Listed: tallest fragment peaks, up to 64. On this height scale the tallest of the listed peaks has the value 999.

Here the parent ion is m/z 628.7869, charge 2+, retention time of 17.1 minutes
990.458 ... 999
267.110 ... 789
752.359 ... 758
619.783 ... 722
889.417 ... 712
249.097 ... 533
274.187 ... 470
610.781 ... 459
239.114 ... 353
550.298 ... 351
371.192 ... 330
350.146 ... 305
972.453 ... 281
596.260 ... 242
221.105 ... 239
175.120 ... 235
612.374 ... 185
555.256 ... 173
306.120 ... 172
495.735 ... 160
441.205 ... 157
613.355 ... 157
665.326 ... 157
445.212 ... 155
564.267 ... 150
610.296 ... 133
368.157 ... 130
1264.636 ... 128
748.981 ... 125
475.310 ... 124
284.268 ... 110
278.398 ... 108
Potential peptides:
  EHTHSDFEVR - 99%
Modified residues: none
Theoretical neutral mass: 1255.5582 Da
Matched intensity: 74%
Cleavages seen: 8 of 9
Organism: Aquifex aeolicus
Residues whose order the peaks leave open: F7-E8
Peaks accounted for:
990.458 ... 999 (y8)
267.110 ... 789 (b2)
752.359 ... 758 (y6)
619.783 ... 722 (prec-H2O(2+))
889.417 ... 712 (y7)
249.097 ... 533 (b2-H2O)
274.187 ... 470 (y2)
610.781 ... 459 (?)
239.114 ... 353 (a2)
550.298 ... 351 (y4)
371.192 ... 330 (?)
350.146 ... 305 (b3-H2O)
972.453 ... 281 (y8-H2O)
596.260 ... 242 (?)
221.105 ... 239 (?)
175.120 ... 235 (y1)
612.374 ... 185 (?)
555.256 ... 173 (y9-H2O(2+))
306.120 ... 172 (?)
495.735 ... 160 (y8(2+))
441.205 ... 157 (?)
613.355 ... 157 (?)
665.326 ... 157 (y5)
445.212 ... 155 (y7(2+))
564.267 ... 150 (y9(2+))
610.296 ... 133 (?)
368.157 ... 130 (b3)
1264.636 ... 128 (?)
748.981 ... 125 (?)
475.310 ... 124 (?)
284.268 ... 110 (?)
278.398 ... 108 (?)

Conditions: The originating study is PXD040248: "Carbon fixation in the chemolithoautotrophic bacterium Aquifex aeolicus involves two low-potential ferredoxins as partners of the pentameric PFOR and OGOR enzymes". The sample originates from Aquifex aeolicus. Shotgun proteomic profiling of the chemolithoautotrophic hyperthermophile Aquifex aeolicus grown on hydrogen, thiosulfate and CO2, to check which carbon fixation enzymes (reverse TCA cycle, putative Wood-Ljungdahl-like pathway) are produced. These two runs are duplicate total-protein extracts prepared with the S-Trap method; there is no experimental contrast. Recorded for this sample: strain: VF5; material: cells; medium: SME mineral medium with thiosulfate under H2/CO2; time: late exponential phase; extract: total protein extract (5% SDS), S-Trap digestion. The digest was prepared with trypsin. MS instrument: Q Exactive | fragmentation: HCD.